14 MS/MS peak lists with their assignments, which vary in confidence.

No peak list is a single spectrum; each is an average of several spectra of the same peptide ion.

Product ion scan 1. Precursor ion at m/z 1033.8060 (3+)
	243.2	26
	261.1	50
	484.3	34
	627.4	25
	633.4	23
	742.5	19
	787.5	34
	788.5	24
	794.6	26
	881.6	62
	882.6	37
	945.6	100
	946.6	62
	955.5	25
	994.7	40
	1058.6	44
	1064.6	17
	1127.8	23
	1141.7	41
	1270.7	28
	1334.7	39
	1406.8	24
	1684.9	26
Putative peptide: QLMEAADVDGN[+0.9840]GTIDYAEFISATM[+15.9949]HLNR
Confidence: 45%
Other contenders: QLMEAADVDGNGTIDYAEFISATM[+15.9949]HLN[+0.9840]R - 5%; Q[+0.9840]LMEAADVDGNGTIDYAEFISATM[+15.9949]HLNR - 5%
Positional isomers that this scan does not fully resolve.
Fragment assignments for the first candidate:
* 787.5 = y6
* 945.6 = y8
* 1058.6 = y9
* 1334.7 = y11
* 633.4 = y16^3+
* 484.3 = b4-H2O
* 955.5 = b9-H2O
* 627.4 = b6-NH3 or y16-H2O^3+
* 946.6 = y8 13C

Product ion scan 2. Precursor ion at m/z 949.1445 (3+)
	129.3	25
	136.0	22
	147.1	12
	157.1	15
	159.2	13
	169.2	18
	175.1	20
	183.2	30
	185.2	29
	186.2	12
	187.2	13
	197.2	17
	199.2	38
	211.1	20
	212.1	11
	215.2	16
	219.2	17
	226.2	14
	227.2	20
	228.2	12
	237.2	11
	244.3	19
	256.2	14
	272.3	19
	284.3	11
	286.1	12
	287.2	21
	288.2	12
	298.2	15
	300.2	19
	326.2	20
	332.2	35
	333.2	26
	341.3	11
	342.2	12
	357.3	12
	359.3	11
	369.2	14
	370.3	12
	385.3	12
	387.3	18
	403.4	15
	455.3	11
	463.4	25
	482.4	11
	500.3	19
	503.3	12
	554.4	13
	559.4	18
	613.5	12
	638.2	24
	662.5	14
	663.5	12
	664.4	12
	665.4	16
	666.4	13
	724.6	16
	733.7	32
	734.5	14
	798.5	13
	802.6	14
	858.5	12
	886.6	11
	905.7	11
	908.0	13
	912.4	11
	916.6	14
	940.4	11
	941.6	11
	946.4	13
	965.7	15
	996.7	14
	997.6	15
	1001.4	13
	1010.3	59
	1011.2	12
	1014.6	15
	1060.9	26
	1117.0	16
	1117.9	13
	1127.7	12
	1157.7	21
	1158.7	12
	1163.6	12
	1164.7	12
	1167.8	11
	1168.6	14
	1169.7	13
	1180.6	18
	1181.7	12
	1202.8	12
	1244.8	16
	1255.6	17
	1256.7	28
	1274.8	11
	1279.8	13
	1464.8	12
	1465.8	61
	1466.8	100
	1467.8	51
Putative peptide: LIDTGLLTPVEIDWVNTYHSDC[+57.0215]RK
Confidence: 99%
Explained intensity: 26%
Fragment assignments:
* 147.1 = y1
* 463.4 = y3
* 665.4 = y5
* 802.6 = y6
* 965.7 = y7
* 1180.6 = y9
* 1279.8 = y10
* 1465.8 = y11
* 733.7 = y11^2+
* 912.4 = y14^2+
* 1010.3 = y16^2+
* 1060.9 = y17^2+
* 227.2 = b2
* 342.2 = b3
* 500.3 = b5
* 613.5 = b6
* 482.4 = b5-H2O
* 199.2 = a2
* 136.0 = Imm-Y
* 159.2 = Imm-W
* 1181.7 = y9 13C

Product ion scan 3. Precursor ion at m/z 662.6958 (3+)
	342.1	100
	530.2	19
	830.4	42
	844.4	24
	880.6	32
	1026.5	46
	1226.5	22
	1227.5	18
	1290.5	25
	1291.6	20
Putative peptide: LLDLIKPSYVHIM[+15.9949]ENGK
Confidence: 90%
Explained intensity: 58%
Fragment assignments:
* 844.4 = y7
* 1290.5 = y11
* 342.1 = b3
* 880.6 = y15^2+ or b8
* 1291.6 = y11 13C

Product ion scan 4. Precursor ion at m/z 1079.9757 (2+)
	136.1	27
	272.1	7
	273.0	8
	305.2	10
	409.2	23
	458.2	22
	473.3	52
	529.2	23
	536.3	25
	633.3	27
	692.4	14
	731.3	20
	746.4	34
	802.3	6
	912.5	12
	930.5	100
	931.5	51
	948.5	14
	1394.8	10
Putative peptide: QNS[+79.9663]LQNPVSYW[+15.9949]TGDAPASK
Confidence: 70%
Other contenders: QNSLQNPVS[+79.9663]YW[+15.9949]TGDAPASK - 20%
Positional isomers that this scan does not fully resolve.
Fragment assignments for the first candidate:
* 305.2 = y3
* 473.3 = y5
* 746.4 = y8
* 948.5 = y9
* 1394.8 = y13
* 930.5 = y9-H2O
* 633.3 = b5-H2O
* 136.1 = Imm-Y
* 931.5 = y9-H2O 13C

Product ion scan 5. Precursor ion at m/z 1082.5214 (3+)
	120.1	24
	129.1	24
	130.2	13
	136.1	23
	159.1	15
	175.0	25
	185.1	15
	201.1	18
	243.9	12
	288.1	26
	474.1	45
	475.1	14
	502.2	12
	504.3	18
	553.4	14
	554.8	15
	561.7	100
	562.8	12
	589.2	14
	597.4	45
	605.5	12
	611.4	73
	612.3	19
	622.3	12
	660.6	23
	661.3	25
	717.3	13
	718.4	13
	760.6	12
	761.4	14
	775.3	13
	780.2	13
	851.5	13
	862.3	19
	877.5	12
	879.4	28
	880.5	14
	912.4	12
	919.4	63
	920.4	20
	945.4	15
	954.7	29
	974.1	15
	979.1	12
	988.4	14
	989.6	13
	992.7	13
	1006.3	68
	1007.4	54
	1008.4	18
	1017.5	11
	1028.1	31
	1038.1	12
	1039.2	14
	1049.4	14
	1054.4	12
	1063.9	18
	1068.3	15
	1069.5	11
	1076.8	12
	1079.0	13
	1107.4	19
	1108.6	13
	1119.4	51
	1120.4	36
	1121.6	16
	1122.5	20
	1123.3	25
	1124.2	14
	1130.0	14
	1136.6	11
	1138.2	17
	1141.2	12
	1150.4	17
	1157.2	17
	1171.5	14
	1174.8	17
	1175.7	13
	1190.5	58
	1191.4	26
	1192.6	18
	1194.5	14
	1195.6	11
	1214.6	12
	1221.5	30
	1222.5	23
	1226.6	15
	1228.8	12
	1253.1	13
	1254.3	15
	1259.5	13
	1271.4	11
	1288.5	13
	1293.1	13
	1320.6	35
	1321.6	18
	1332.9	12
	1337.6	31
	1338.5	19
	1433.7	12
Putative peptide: LTGHSHFVQDVVLSSDGQ[+0.9840]FALSGSWDGELR
Confidence: 98%
Explained intensity: 47%
Fragment assignments:
* 175.0 = y1
* 288.1 = y2
* 474.1 = y4
* 589.2 = y5
* 775.3 = y6
* 862.3 = y7
* 919.4 = y8
* 1006.3 = y9
* 1119.4 = y10
* 1190.5 = y11
* 1337.6 = y12
* 879.4 = b8
* 504.3 = b9^2+
* 1122.5 = b10
* 561.7 = b10^2+
* 1221.5 = b11
* 611.4 = b11^2+
* 1320.6 = b12
* 1433.7 = b13
* 717.3 = b13^2+
* 1028.1 = b19^2+
* 1063.9 = b20^2+
* 120.1 = Imm-F
* 159.1 = Imm-W
* 475.1 = y4 13C
* 880.5 = b8 13C
* 920.4 = y8 13C
* 1191.4 = y11 13C
* 1222.5 = b11 13C
* 1321.6 = b12 13C
* 1338.5 = y12 13C

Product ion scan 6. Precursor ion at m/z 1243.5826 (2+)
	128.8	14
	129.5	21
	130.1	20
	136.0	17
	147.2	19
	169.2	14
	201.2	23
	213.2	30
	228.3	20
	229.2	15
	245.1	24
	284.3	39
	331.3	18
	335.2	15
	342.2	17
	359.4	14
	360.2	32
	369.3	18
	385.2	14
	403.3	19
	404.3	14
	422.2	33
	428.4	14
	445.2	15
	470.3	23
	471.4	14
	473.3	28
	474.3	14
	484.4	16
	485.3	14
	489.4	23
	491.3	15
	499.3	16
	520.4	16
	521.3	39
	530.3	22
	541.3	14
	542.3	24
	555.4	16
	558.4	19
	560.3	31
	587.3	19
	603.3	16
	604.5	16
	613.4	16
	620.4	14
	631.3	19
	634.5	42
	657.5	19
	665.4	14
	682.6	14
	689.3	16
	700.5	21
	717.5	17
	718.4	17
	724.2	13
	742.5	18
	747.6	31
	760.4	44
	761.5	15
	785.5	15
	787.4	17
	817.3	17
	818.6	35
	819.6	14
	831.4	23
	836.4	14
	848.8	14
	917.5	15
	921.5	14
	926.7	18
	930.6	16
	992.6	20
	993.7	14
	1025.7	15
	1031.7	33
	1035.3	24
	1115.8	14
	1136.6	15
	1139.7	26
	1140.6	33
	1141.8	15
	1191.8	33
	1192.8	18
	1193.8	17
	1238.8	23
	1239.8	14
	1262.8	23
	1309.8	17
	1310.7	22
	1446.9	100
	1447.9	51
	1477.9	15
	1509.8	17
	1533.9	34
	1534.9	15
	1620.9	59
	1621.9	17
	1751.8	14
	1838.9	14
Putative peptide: MLMNGTSMSSPSAC[+57.0215]GGVALLVSGMK
Confidence: 99%
Explained intensity: 37%
Fragment assignments:
* 147.2 = y1
* 335.2 = y3
* 422.2 = y4
* 521.3 = y5
* 634.5 = y6
* 747.6 = y7
* 818.6 = y8
* 1031.7 = y11
* 1191.8 = y12
* 1262.8 = y13
* 1446.9 = y15
* 724.2 = y15^2+
* 1533.9 = y16
* 1620.9 = y17
* 1838.9 = y19
* 245.1 = b2
* 473.3 = b4-NH3
* 530.3 = b5-NH3
* 631.3 = b6-NH3
* 717.5 = b7-H2O
* 718.4 = b7-NH3
* 620.4 = a6
* 819.6 = y8 13C
* 1192.8 = y12 13C
* 1447.9 = y15 13C
* 1534.9 = y16 13C
* 1621.9 = y17 13C

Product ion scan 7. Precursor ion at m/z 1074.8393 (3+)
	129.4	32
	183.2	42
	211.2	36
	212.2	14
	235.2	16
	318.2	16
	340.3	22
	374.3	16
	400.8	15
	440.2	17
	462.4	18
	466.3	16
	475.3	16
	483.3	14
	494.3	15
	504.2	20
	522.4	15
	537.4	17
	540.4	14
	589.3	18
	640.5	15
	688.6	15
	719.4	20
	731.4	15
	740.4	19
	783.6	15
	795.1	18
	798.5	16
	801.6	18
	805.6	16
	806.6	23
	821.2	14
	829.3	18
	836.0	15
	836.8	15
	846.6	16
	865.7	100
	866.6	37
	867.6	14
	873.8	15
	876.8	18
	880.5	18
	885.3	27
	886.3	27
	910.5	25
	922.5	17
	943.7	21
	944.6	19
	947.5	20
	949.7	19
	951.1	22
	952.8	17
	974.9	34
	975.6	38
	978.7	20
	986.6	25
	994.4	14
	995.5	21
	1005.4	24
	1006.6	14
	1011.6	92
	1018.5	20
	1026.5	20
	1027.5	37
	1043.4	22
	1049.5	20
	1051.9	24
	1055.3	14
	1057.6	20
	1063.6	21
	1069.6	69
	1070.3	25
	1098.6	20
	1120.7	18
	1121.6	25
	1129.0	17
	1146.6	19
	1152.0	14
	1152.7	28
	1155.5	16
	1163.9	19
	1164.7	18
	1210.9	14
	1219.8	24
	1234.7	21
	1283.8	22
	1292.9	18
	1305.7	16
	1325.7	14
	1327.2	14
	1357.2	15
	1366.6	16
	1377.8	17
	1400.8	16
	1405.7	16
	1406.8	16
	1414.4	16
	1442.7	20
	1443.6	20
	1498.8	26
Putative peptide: PLEGNEQQAEQ[+0.9840]TKPHETAIAEDSENTNLK
Confidence: 25%
Other contenders: PLEGNEQQ[+0.9840]AEQTKPHETAIAEDSENTNLK - 25%; PLEGNEQQAEQTKPHETAIAEDSEN[+0.9840]TNLK - 20%; PLEGNEQ[+0.9840]QAEQTKPHETAIAEDSENTNLK - 20%
Positional isomers that this scan does not fully resolve.
Fragment assignments for the first candidate:
* 374.3 = y3
* 475.3 = y4
* 589.3 = y5
* 805.6 = y7
* 1049.5 = y9
* 1120.7 = y10
* 1405.7 = y13
* 885.3 = y16^2+
* 211.2 = b2
* 340.3 = b3
* 995.5 = b18^2+
* 1152.0 = b21^2+
* 183.2 = a2
* 640.5 = b6 or b17^3+
* 1406.8 = y13 13C

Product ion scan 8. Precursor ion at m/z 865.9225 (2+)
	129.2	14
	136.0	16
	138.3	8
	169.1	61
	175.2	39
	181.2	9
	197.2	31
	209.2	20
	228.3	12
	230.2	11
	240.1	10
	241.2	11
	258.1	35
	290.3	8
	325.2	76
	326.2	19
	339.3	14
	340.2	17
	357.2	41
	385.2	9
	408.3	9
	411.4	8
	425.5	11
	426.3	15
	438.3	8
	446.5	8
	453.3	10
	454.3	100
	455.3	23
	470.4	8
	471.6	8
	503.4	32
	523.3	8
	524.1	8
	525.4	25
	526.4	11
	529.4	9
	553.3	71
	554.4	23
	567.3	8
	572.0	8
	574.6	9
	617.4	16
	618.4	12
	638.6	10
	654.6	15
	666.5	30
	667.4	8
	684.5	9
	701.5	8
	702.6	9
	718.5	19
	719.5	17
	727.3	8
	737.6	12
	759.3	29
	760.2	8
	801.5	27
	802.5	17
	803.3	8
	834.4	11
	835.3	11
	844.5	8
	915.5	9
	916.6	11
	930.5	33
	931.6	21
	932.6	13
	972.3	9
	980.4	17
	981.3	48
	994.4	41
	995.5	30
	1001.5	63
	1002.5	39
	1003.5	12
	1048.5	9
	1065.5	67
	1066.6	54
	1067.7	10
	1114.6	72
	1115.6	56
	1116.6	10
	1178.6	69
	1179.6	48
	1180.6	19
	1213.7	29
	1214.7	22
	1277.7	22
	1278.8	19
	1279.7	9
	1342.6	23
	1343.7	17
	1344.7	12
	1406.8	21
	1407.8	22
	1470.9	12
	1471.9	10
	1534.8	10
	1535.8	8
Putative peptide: PVQEVLAEM[+15.9949]TNGGVDR
Confidence: 99%
Explained intensity: 55%; Source protein: Alcohol dehydrogenase 1 (ADH1, P00333); Species: Zea mays
Fragment assignments:
* 175.2 = y1
* 290.3 = y2
* 446.5 = y4
* 503.4 = y5
* 617.4 = y6
* 718.5 = y7
* 994.4 = y9
* 1065.5 = y10
* 1178.6 = y11
* 1277.7 = y12
* 1406.8 = y13
* 1534.8 = y14
* 197.2 = b2
* 325.2 = b3
* 454.3 = b4
* 553.3 = b5
* 666.5 = b6
* 737.6 = b7
* 1114.6 = b10
* 1342.6 = b13
* 1048.5 = y10-NH3
* 169.1 = a2
* 426.3 = a4
* 525.4 = a5
* 455.3 = b4 13C
* 554.4 = b5 13C
* 667.4 = b6 13C
* 995.5 = y9 13C
* 1066.6 = y10 13C
* 1115.6 = b10 13C
* 1179.6 = y11 13C
* 1278.8 = y12 13C
* 1343.7 = b13 13C
* 1407.8 = y13 13C
* 1535.8 = y14 13C

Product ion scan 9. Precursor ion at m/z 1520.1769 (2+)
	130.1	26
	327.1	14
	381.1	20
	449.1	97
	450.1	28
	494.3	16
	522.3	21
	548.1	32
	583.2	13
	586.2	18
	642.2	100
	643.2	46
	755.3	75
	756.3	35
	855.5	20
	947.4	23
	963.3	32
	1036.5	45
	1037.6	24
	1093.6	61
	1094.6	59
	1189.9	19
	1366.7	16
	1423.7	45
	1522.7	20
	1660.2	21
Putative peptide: M[+15.9949]WDVDGNEYIDYVGSWGPAIIGHADDK
Confidence: 80%
Other contenders: MW[+15.9949]DVDGNEYIDYVGSWGPAIIGHADDK - 10%
Positional isomers that this scan does not fully resolve.
Fragment assignments for the first candidate:
* 642.2 = y6
* 755.3 = y7
* 1036.5 = y10
* 1093.6 = y11
* 1366.7 = y13
* 1423.7 = y14
* 1522.7 = y15
* 449.1 = b3
* 548.1 = b4
* 963.3 = b8
* 130.1 = y1-NH3
* 450.1 = b3 13C
* 643.2 = y6 13C
* 756.3 = y7 13C
* 1037.6 = y10 13C

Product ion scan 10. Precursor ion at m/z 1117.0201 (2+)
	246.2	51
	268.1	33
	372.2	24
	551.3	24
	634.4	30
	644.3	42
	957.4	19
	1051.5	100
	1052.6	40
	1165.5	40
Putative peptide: RATGEEYDELIEEFM[+15.9949]SAVK
Confidence: 60%
Fragment assignments:
* 246.2 = y2
* 551.3 = y5
* 644.3 = b6
* 1051.5 = b9
* 1052.6 = b9 13C

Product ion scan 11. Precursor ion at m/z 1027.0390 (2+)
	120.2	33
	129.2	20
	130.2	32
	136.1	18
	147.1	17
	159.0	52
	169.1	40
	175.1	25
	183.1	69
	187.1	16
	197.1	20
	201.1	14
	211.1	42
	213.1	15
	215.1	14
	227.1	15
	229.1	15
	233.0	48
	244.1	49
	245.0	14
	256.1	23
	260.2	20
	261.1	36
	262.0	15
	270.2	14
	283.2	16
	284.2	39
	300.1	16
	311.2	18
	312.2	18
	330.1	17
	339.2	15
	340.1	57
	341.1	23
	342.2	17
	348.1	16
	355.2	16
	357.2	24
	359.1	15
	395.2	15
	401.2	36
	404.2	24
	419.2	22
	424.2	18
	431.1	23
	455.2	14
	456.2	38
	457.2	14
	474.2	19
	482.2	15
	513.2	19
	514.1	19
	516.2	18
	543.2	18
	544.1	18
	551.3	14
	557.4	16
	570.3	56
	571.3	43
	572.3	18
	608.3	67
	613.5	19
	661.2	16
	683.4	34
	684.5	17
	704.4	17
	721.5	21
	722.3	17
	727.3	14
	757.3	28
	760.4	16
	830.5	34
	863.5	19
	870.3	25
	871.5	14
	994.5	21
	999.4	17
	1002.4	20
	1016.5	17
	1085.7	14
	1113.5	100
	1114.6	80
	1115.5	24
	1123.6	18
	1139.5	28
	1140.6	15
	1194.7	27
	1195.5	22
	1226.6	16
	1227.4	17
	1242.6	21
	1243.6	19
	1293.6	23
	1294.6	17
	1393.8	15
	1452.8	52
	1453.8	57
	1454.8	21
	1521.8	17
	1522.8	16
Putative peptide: M[+15.9949]ISAIEVVAEMAAIGFGLSK
Confidence: 99%
Explained intensity: 23%
Fragment assignments:
* 147.1 = y1
* 404.2 = y4
* 551.3 = y5
* 608.3 = y6
* 721.5 = y7
* 863.5 = y9
* 994.5 = y10
* 1123.6 = y11
* 1194.7 = y12
* 1293.6 = y13
* 1521.8 = y15
* 261.1 = b2
* 348.1 = b3
* 419.2 = b4
* 661.2 = b6
* 760.4 = b7
* 704.4 = y7-NH3
* 330.1 = b3-H2O
* 401.2 = b4-H2O
* 233.0 = a2
* 120.2 = Imm-F
* 1195.5 = y12 13C
* 1294.6 = y13 13C
* 1522.8 = y15 13C

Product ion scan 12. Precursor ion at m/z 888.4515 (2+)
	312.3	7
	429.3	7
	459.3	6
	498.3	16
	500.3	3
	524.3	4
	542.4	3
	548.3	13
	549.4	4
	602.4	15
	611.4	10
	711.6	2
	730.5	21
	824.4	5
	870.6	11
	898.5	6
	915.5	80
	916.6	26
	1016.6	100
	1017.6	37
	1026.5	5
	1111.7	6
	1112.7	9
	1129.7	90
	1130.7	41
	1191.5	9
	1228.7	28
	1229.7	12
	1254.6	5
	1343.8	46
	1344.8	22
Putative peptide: MSTIDVLTGQQQGEIR
Confidence: 90%
Explained intensity: 86%
Fragment assignments:
* 602.4 = y5
* 730.5 = y6
* 915.5 = y8
* 1016.6 = y9
* 1129.7 = y10
* 1228.7 = y11
* 1343.8 = y12
* 548.3 = b5
* 898.5 = y8-NH3
* 1111.7 = y10-H2O
* 1112.7 = y10-NH3
* 549.4 = b5 13C
* 916.6 = y8 13C
* 1017.6 = y9 13C
* 1130.7 = y10 13C
* 1229.7 = y11 13C
* 1344.8 = y12 13C

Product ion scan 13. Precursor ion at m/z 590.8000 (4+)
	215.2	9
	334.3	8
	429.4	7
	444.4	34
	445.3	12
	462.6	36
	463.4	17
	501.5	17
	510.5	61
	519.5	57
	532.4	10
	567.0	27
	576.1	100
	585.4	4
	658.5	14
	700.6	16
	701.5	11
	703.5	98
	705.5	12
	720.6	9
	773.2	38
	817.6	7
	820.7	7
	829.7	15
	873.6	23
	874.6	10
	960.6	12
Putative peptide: PHGHGDVHSLLYSSGLLEQWK
Confidence: 90%
Explained intensity: 74%
Fragment assignments:
* 703.5 = y5
* 873.6 = y7
* 960.6 = y8
* 429.4 = b4
* 215.2 = b4^2+
* 462.6 = b9^2+
* 519.5 = b10^2+
* 576.1 = b11^2+
* 773.2 = b15^2+
* 829.7 = b16^2+
* 510.5 = b10-H2O^2+
* 567.0 = b11-H2O^2+
* 820.7 = b16-H2O^2+
* 874.6 = y7 13C

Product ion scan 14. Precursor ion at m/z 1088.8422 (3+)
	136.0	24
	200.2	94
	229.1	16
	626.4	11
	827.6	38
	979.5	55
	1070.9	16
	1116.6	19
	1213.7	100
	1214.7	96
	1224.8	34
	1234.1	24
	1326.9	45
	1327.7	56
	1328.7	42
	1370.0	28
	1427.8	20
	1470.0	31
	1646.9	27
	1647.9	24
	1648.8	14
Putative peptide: NLVLSSWGDESTLSEGYVNPHYISDYYR
Confidence: 90%
Explained intensity: 73%
Fragment assignments:
* 979.5 = y7
* 1116.6 = y8
* 1213.7 = y9
* 1327.7 = y10
* 1646.9 = y13
* 1370.0 = y23^2+
* 1470.0 = y25^2+
* 200.2 = a2
* 136.0 = Imm-Y
* 1214.7 = y9 13C
* 1328.7 = y10 13C
* 1647.9 = y13 13C

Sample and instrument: Sample from Zea mays. The method of fragmentation was HCD. The fragment scans are low resolution (about ±0.5 m/z).